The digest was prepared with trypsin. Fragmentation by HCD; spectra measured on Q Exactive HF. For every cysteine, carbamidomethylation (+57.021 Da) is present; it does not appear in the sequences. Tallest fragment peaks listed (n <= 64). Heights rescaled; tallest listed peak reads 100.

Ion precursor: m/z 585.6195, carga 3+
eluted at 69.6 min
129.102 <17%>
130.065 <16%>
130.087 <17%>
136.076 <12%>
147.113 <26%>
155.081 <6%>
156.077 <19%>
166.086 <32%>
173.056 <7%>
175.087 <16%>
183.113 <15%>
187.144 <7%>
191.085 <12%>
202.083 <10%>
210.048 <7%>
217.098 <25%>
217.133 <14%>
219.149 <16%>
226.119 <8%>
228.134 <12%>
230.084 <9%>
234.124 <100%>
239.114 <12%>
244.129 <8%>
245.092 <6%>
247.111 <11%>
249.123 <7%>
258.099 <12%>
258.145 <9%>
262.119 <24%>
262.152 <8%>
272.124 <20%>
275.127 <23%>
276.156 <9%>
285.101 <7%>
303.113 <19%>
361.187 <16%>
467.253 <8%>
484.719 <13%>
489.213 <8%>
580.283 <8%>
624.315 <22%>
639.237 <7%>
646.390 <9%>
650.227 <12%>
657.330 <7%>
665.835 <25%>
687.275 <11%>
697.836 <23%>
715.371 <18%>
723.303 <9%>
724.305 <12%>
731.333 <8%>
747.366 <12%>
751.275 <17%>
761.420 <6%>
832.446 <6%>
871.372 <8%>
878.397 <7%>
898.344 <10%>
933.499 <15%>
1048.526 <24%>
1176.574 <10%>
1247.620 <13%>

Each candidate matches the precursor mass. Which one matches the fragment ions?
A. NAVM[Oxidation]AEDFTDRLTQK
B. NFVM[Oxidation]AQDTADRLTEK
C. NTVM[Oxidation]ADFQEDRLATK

B; NFVM[Oxidation]AQDTADRLTEK.

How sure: 99%
Labelled peaks:
129.102  y1-H2O
130.087  y1-NH3
147.113  y1
234.124  a2
245.092  b2-NH3
247.111  internal VM[Oxidation]
258.145  y2-H2O
262.119  b2
276.156  y2
361.187  b3
467.253  y8++
580.283  y10-NH3++
624.315  y11++
646.390  y5
665.835  y12-CH4SO++
697.836  y12++
715.371  y13-CH4SO++
747.366  y13++
761.420  y6
832.446  y7
933.499  y8
1048.526  y9
1176.574  y10
1247.620  y11